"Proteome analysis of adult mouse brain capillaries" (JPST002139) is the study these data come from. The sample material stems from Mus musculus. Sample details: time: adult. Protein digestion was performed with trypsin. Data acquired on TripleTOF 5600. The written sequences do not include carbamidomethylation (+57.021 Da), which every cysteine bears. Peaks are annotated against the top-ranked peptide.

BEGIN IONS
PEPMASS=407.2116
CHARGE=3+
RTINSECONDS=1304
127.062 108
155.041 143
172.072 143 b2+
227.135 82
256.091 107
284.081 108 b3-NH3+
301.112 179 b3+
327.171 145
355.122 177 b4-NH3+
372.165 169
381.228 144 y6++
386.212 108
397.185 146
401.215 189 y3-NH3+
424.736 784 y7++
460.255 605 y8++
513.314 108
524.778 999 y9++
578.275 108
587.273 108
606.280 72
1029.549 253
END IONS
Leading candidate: GNEASFVPSRR
Est. probability: 90%
Close rivals: nothing close
Modifications: none
Chemical formula: C51H82N18O17
Calculated mass: 1218.6105 Da
Backbone bonds with an ion: 4 of 10
Protein: Myosin-11 (Myh11, O08638)
Taxon: Mus musculus
Order not shown by the fragments: G1-N2, F6-R11